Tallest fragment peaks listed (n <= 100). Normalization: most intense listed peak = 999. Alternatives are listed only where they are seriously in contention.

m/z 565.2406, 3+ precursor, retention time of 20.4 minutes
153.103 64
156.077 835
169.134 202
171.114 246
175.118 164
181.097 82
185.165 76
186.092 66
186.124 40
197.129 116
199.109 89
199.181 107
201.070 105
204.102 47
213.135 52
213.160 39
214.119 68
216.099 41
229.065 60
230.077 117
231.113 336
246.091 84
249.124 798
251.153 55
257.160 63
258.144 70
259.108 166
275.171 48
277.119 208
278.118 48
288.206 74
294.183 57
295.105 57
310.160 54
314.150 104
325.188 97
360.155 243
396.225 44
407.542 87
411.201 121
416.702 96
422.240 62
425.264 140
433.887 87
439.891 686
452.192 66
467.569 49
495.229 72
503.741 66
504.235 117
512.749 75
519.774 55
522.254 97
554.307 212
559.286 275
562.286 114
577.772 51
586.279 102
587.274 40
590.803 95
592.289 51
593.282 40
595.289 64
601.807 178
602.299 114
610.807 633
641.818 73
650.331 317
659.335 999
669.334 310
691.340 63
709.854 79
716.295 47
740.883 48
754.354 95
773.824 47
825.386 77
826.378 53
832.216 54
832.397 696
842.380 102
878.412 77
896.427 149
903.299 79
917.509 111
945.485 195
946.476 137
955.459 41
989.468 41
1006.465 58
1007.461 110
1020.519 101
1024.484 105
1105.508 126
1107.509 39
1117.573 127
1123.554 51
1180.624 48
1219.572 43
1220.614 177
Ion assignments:
y(1)	175.118
y(2)	288.206
y(3)	425.264
y(3)++	213.135
y(4)	554.307
y(5)	669.334
y(6)	832.397
y(6)++	416.702
y(7)	945.485
y(8)	1105.508
b(2)	246.091
b(2)-NH3	229.065
Candidates:
1. MNDNNC[Carbamidomethyl]IYDEHIR	very high
Modifications: carbamidomethylation on C6 | Share of listed intensity explained: 16% | Cleavages seen: 9 of 12 | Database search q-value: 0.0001 | Observed mass: 1692.700 Da | Residues whose order the peaks leave open: M1-N2, D3-N5

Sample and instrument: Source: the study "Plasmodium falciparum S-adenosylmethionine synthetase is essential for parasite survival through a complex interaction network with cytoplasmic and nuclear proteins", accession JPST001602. The study characterises S-adenosylmethionine synthetase (PfSAMS) of Plasmodium falciparum with a conditional knockdown and proximity-dependent biotin identification (BioID). Parasite lines expressing PfSAMS fused to GFP-BirA were biotin-labelled, and biotinylated proteins from schizonts or gametocytes were enriched on streptavidin and compared with controls to define the PfSAMS interaction network. Sample conditions: organism: Plasmodium falciparum; strain: NF54; extract: streptavidin pull-down of biotinylated proteins; method: nanoLC-MS/MS Orbitrap Exploris 480 DDA positive mode. Digest: trypsin. Fragmentation technique: HCD.